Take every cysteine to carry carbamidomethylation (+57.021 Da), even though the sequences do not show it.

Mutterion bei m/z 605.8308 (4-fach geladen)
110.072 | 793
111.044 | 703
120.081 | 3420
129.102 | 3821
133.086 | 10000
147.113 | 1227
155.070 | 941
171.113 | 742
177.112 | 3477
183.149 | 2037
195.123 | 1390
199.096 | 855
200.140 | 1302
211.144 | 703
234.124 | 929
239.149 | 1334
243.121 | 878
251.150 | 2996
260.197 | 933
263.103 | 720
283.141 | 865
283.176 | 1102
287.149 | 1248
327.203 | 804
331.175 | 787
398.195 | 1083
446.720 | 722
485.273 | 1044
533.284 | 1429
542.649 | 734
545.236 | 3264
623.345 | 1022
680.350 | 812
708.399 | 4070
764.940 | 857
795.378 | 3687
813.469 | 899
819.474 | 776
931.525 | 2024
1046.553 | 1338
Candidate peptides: {"LHPGGAFDPLGLAKDPDQFALLK": "99%"}
PTMs: none
Chemical formula: C113H174N28O31
Calculated mass: 2419.2900 Da
Bond coverage: 11 of 22
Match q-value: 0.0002
From protein: Chlorophyll a-b binding protein, chloroplastic (AXG93_3036s1330, A0A176WA68)
Position in protein: 210-232
Protein's organism: Marchantia polymorpha
Order not shown by the fragments: L1-H2, P3-A6, G11-L12, A13-K14, P16-L21
Peaks accounted for:
110.072 | 793 <H immonium>
111.044 | 703 <unassigned>
120.081 | 3420 <F immonium>
129.102 | 3821 <y1-H2O+>
133.086 | 10000 <unassigned>
147.113 | 1227 <y1+>
155.070 | 941 <unassigned>
171.113 | 742 <int. LG>
177.112 | 3477 <unassigned>
183.149 | 2037 <int. PL-CO>
195.123 | 1390 <unassigned>
199.096 | 855 <unassigned>
200.140 | 1302 <int. AK>
211.144 | 703 <int. PL>
234.124 | 929 <unassigned>
239.149 | 1334 <unassigned>
243.121 | 878 <unassigned>
251.150 | 2996 <b2+>
260.197 | 933 <y2+>
263.103 | 720 <int. FD>
283.141 | 865 <int. PGGA>
283.176 | 1102 <unassigned>
287.149 | 1248 <unassigned>
327.203 | 804 <unassigned>
331.175 | 787 <unassigned>
398.195 | 1083 <b8++>
446.720 | 722 <b9++>
485.273 | 1044 <unassigned>
533.284 | 1429 <b6+>
542.649 | 734 <y15+++>
545.236 | 3264 <int. PGGAFD>
623.345 | 1022 <y11++>
680.350 | 812 <b7+>
708.399 | 4070 <y13++>
764.940 | 857 <y14++>
795.378 | 3687 <b8+>
813.469 | 899 <y15++>
819.474 | 776 <unassigned>
931.525 | 2024 <y8+>
1046.553 | 1338 <y9+>

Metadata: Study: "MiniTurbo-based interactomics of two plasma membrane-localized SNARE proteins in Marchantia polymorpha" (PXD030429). Species sampled: Marchantia polymorpha. The digesting enzyme was trypsin. The mass spectrometer used was Q Exactive, with HCD as the fragmentation method.